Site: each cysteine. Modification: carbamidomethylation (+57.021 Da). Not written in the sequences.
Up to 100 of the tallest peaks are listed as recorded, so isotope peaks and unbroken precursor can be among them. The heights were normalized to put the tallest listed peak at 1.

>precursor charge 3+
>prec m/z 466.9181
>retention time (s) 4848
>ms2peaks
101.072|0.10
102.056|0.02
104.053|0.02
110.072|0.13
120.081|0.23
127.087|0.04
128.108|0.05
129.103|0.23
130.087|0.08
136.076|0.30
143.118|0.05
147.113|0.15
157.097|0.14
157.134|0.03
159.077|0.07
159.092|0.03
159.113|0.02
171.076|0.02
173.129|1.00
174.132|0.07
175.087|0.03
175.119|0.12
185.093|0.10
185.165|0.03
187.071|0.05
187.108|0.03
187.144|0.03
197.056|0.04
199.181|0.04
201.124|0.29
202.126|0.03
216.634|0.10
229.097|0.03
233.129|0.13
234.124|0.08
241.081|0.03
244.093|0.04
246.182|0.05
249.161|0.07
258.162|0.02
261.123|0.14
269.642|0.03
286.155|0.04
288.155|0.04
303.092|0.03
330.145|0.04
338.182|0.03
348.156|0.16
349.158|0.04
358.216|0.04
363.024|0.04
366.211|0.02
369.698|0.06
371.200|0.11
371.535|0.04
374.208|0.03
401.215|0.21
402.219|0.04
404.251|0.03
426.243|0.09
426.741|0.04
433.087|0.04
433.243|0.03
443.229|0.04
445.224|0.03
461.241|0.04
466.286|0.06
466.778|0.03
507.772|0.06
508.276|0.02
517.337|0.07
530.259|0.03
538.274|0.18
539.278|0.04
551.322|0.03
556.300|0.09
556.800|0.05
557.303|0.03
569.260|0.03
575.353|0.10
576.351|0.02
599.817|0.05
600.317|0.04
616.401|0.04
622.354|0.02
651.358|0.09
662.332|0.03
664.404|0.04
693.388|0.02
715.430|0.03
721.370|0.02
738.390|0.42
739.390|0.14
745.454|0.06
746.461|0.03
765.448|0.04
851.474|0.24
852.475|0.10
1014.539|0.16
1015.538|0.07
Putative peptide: TVSPYISIHPER [99%]
Modifications: none
Formula: C63H99N17O19
Calculated monoisotopic mass: 1397.7303 Da
Error: +1.5 ppm
Explained intensity: 67%
Bonds covered: 9 of 11
Taxon: Homo sapiens
Precursor neutral mass: 1397.732 Da
Peak assignments:
102.056 immonium E
110.072 immonium H
136.076 immonium Y
157.097 int(SP-CO)
159.113 int(VS-CO)
173.129 a_2
174.132 a_2 M+1
175.119 y_1
185.093 int(SP)
187.108 int(VS)
201.124 b_2
202.126 b_2 M+1
233.129 int(PY-CO)
261.123 int(PY)
269.642 y_4^2
286.155 y_2-H2O
288.155 b_3
330.145 int(SPY-H2O)
338.182 int(SIH)
348.156 int(SPY)
349.158 int(SPY) M+1
369.698 y_6^2
371.200 y_9^3
371.535 y_9^3 M+1
374.208 int(PYI)
401.215 y_3
402.219 y_3 M+1
426.243 y_7^2
426.741 y_7^2 M+1
461.241 precursor-NH3^3
507.772 y_8^2
508.276 y_8^2 M+1
530.259 b_5-H2O
538.274 y_4
539.278 y_4 M+1
556.300 y_9^2
556.800 y_9^2 M+1
557.303 y_9^2 M+2
599.817 y_10^2
600.317 y_10^2 M+1
651.358 y_5
721.370 y_6-NH3
738.390 y_6
739.390 y_6 M+1
851.474 y_7
852.475 y_7 M+1
1014.539 y_8
1015.538 y_8 M+1

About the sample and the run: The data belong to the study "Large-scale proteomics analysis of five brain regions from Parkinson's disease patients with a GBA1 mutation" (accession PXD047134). The sample was prepared from Homo sapiens. Experimental condition: material: brain tissue; clinical group: idiopathic Parkinson's disease. The protease used was trypsin. Acquisition details: instrument Q Exactive HF, fragmentation HCD.